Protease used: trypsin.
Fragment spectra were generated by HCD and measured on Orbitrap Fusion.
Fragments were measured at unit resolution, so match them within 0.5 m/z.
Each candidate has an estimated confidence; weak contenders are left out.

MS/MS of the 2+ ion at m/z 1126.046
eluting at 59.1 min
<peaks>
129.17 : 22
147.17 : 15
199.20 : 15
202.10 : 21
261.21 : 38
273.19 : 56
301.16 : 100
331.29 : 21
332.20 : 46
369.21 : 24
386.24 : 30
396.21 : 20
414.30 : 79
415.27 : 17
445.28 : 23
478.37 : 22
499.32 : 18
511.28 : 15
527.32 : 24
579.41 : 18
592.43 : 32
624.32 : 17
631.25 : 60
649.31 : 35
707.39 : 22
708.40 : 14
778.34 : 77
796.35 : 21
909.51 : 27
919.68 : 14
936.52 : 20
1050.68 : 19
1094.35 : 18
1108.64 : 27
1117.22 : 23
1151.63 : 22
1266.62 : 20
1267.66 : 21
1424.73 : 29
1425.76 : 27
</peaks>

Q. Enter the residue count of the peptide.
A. A total of 22 residues.

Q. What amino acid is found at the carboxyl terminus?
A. K, that is, lysine.

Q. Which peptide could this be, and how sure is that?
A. SGGVILNGEGTDTNTQDFLANK
Probability: 99%
Other contenders: n/a

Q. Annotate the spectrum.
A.
| m/z | ion |
|---|---|
| 129.17 | y1-H2O |
| 147.17 | y1 |
| 202.10 | b3 |
| 261.21 | y2 |
| 273.19 | a4 |
| 301.16 | b4 |
| 332.20 | y3 |
| 386.24 | a5 |
| 396.21 | b5-H2O |
| 414.30 | b5 |
| 415.27 | b5 13C |
| 445.28 | y4 |
| 499.32 | a6 |
| 527.32 | b6 |
| 592.43 | y5 |
| 624.32 | b7-NH3 |
| 707.39 | y6 |
| 919.68 | y17++ |
| 936.52 | y8 |
| 1050.68 | y9 |
| 1117.22 | precursor-H2O++ |
| 1151.63 | y10 |
| 1266.62 | y11 |
| 1424.73 | y13 |
| 1425.76 | y13 13C |

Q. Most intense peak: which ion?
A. The ion observed at m/z 301.16 is b4. It represents the first 4 residues (SGGV), charge 1+.

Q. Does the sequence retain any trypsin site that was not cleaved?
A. None were missed.

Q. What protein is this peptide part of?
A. Dystonin (Dst, Q91ZU6), residues 4388 to 4409.